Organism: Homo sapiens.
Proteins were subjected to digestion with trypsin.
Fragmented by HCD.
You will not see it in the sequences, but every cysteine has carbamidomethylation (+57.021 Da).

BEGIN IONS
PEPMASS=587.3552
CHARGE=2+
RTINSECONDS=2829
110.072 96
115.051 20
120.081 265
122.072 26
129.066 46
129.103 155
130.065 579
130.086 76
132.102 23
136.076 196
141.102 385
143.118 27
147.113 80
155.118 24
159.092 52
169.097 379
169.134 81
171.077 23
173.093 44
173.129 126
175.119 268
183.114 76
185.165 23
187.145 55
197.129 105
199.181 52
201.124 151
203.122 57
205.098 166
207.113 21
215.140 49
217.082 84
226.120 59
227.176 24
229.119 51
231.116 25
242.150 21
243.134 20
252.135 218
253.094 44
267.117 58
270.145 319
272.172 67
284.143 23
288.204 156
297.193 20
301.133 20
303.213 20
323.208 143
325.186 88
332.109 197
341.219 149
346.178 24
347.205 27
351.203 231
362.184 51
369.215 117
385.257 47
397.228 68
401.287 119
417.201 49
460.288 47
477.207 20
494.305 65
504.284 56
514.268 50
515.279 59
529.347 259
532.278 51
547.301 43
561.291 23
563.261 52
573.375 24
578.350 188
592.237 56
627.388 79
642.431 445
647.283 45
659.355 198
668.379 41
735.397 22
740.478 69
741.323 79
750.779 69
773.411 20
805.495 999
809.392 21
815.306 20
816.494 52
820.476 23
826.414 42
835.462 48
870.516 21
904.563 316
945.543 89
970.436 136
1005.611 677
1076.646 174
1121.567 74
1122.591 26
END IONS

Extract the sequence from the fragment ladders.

The precursor sits at m/z 587.3552 with charge 2+, so the neutral mass is 1172.696 Da.

y-ion series, C-terminus onward, starting at 19.018 (water plus a proton):
y1 175.119: +156.101 = R
y2 288.204: +113.085 = L/I
y3 401.287: +113.083 = L/I
y4 529.347: +128.060 = Q
y5 642.431: +113.084 = L/I
y6 805.495: +163.064 = Y
y7 904.563: +99.068 = V
y8 1005.611: +101.048 = T
y9 1076.646: +71.035 = A
From the end of the y ladder to the whole peptide (MH+): 97.06 = P

b series, reading in from the N-terminus, initial value a proton (1.007):
b2 169.097: +168.090 = maybe A + P; order not shown
b3 270.145: +101.048 = T
b4 369.215: +99.070 = V
b5 532.278: +163.063 = Y

The match is PATVYLQILR (calculated mass 1172.692 Da). The mass differences alone cannot distinguish L from I.

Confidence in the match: 0.99
Annotation:
y6+: 805.495
y8+: 1005.611
y5+: 642.431
a2+: 141.102
b2+: 169.097
b3+: 270.145
y7+: 904.563
y1+: 175.119
y4+: 529.347
b4-H2O+: 351.203
b3-H2O+: 252.135
immonium Y: 136.076
precursor-H2O++: 578.350
y9+: 1076.646
y2+: 288.204
int(TV): 201.124
a4+: 341.219
int(TV-CO): 173.129
y3+: 401.287
b4+: 369.215
int(TV-H2O): 183.114
y8-H2O++: 494.305
a5+: 504.284
int(IL-CO): 199.181
b5+: 532.278
b5-H2O+: 514.268
int(AT): 173.093
int(IL): 227.176
a3+: 242.150